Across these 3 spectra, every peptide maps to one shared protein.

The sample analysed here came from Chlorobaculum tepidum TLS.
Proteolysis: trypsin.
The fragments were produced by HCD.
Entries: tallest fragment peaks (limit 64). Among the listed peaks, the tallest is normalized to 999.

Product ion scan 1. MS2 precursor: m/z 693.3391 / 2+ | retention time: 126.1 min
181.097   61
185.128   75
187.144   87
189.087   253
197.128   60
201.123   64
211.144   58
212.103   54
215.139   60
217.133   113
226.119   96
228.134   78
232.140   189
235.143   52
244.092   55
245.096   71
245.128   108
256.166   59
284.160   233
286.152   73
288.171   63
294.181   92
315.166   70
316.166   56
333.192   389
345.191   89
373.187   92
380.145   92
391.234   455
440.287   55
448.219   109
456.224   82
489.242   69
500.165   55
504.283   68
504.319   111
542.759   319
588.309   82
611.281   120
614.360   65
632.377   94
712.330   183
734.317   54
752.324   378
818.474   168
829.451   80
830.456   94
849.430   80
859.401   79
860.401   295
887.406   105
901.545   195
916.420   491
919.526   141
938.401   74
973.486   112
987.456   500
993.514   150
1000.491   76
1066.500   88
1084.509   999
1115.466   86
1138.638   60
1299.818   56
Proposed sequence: TSLPAGFTYDWK [99%]
What each peak is:
181.097   61 none
185.128   75 none
187.144   87 none
189.087   253 b2
197.128   60 none
201.123   64 internal SL
211.144   58 internal LP
212.103   54 none
215.139   60 none
217.133   113 none
226.119   96 internal PAG
228.134   78 none
232.140   189 none
235.143   52 none
244.092   55 none
245.096   71 none
245.128   108 none
256.166   59 none
284.160   233 b3-H2O
286.152   73 none
288.171   63 none
294.181   92 none
315.166   70 none
316.166   56 y2-NH3
333.192   389 y2
345.191   89 none
373.187   92 internal PAGF
380.145   92 internal TYD
391.234   455 none
440.287   55 none
448.219   109 y3
456.224   82 none
489.242   69 none
500.165   55 none
504.283   68 none
504.319   111 none
542.759   319 y9++
588.309   82 none
611.281   120 y4
614.360   65 none
632.377   94 none
712.330   183 y5
734.317   54 none
752.324   378 none
818.474   168 none
829.451   80 none
830.456   94 none
849.430   80 none
859.401   79 y6
860.401   295 none
887.406   105 none
901.545   195 none
916.420   491 y7
919.526   141 none
938.401   74 none
973.486   112 none
987.456   500 y8
993.514   150 none
1000.491   76 none
1066.500   88 y9-H2O
1084.509   999 y9
1115.466   86 none
1138.638   60 none
1299.818   56 none
Looks chimeric with: KTITGEDDLNATSVQLPFK, 3+, precursor 693.03. Ions: y2 294.181, y3 391.234, y4 504.319, y5 632.377, y7 818.474, b8 860.401, y8 919.526, b9 973.486

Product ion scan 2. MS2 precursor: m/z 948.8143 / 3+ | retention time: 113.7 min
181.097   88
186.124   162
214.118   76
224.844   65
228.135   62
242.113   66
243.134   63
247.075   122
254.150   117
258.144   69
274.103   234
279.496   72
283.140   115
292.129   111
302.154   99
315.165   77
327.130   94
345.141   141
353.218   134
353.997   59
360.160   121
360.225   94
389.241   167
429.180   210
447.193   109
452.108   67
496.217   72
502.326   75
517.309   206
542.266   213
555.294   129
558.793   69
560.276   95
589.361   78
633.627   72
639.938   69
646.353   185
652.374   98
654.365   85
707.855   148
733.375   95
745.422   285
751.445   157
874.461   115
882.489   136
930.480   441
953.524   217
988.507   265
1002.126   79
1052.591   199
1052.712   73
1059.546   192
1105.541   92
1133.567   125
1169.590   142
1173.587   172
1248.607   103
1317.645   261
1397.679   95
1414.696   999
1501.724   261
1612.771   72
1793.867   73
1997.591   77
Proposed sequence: VNGKPGVVMAVYQSPGSNANEVETQLR [99%]
What each peak is:
181.097   88 none
186.124   162 a2
214.118   76 b2
224.844   65 none
228.135   62 none
242.113   66 internal SPG
243.134   63 none
247.075   122 none
254.150   117 internal PGV
258.144   69 none
274.103   234 none
279.496   72 none
283.140   115 none
292.129   111 internal YQ
302.154   99 internal VMA
315.165   77 y5-NH3++
327.130   94 none
345.141   141 none
353.218   134 internal PGVV
353.997   59 none
360.160   121 none
360.225   94 none
389.241   167 none
429.180   210 none
447.193   109 none
452.108   67 none
496.217   72 none
502.326   75 none
517.309   206 y4
542.266   213 none
555.294   129 internal PGVVMA
558.793   69 none
560.276   95 none
589.361   78 none
633.627   72 none
639.938   69 none
646.353   185 y5
652.374   98 b7
654.365   85 none
707.855   148 y13++
733.375   95 none
745.422   285 y6
751.445   157 b8
874.461   115 y7
882.489   136 b9
930.480   441 none
953.524   217 b10
988.507   265 y8
1002.126   79 none
1052.591   199 b11
1052.712   73 none
1059.546   192 y9
1105.541   92 none
1133.567   125 none
1169.590   142 none
1173.587   172 y10
1248.607   103 none
1317.645   261 y12
1397.679   95 y13-NH3
1414.696   999 y13
1501.724   261 y14
1612.771   72 y15-NH3
1793.867   73 none
1997.591   77 none

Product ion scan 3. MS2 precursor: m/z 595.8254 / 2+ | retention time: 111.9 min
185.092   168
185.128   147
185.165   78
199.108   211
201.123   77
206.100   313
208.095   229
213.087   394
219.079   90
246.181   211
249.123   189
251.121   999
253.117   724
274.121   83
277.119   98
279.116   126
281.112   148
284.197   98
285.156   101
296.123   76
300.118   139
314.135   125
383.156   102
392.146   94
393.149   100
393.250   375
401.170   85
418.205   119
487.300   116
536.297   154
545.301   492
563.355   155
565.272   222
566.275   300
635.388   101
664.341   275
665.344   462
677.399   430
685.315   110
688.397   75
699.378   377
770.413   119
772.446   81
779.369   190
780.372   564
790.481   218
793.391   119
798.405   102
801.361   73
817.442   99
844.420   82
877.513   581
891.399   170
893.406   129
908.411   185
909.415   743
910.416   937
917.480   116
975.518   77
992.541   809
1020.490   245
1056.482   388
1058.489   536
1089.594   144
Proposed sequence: TPDSLNGIFVK [99%]
What each peak is:
185.092   168 none
185.128   147 none
185.165   78 none
199.108   211 b2
201.123   77 none
206.100   313 none
208.095   229 none
213.087   394 none
219.079   90 none
246.181   211 y2
249.123   189 none
251.121   999 none
253.117   724 none
274.121   83 none
277.119   98 none
279.116   126 none
281.112   148 none
284.197   98 none
285.156   101 internal LNG
296.123   76 b3-H2O
300.118   139 internal PDS
314.135   125 b3
383.156   102 b4-H2O
392.146   94 none
393.149   100 none
393.250   375 y3
401.170   85 b4
418.205   119 none
487.300   116 none
536.297   154 y10-H2O++
545.301   492 y10++
563.355   155 y5
565.272   222 none
566.275   300 none
635.388   101 none
664.341   275 none
665.344   462 none
677.399   430 y6
685.315   110 b7
688.397   75 none
699.378   377 none
770.413   119 none
772.446   81 none
779.369   190 none
780.372   564 none
790.481   218 y7
793.391   119 none
798.405   102 b8
801.361   73 none
817.442   99 none
844.420   82 none
877.513   581 y8
891.399   170 none
893.406   129 none
908.411   185 none
909.415   743 none
910.416   937 none
917.480   116 none
975.518   77 y9-NH3
992.541   809 y9
1020.490   245 none
1056.482   388 none
1058.489   536 none
1089.594   144 y10

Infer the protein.
Multidrug resistance protein, AcrB/AcrD family (CT1287, Q8KCX0).

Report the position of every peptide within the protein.
VNGKPGVVMAVYQSPGSNANEVETQLR (279-305), TPDSLNGIFVK (784-794), TSLPAGFTYDWK (852-863).

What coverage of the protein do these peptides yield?
5% (50 of 1063 residues).